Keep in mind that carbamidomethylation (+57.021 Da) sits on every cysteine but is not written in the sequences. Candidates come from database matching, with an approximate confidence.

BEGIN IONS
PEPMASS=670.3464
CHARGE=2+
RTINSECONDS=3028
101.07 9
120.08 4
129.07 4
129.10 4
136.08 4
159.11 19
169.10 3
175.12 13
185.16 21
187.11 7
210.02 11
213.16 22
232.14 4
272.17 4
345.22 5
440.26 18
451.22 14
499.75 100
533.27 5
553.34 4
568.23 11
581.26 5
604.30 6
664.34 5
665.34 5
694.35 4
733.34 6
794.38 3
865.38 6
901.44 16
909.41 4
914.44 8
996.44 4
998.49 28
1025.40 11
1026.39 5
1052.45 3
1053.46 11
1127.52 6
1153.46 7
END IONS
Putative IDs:
#1 VLEPPAEASVGDR: 99%
Molecular formula: C57H94N16O21 | Precursor error: +0.2 ppm | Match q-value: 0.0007 | Stretches of unproven order: V1-L2, P5-A6, S9-D12
Fragment ions: internal SV-CO at 159.11, internal PA at 169.10, y1 at 175.12, a2 at 185.16, internal SV at 187.11, b2 at 213.16, y9 2+ at 451.22, y10 2+ at 499.75, y5 at 533.27, y6 at 604.30, y7 at 733.34, y9 at 901.44, y10 at 998.49, y11 at 1127.52

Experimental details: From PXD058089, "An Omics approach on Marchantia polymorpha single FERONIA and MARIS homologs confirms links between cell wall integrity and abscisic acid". Derived from Marchantia polymorpha. Conditions of this sample: run type: fraction series; material: thallus with rhizoids; pooled conditions: Tak-1, Tak-2, Mpfer-1, Mpmri-1; extract: strong cation exchange fractionation; fraction: SCX fraction 5. Proteolytic enzyme: trypsin. Mass spectrometer Q Exactive Plus, fragmentation HCD.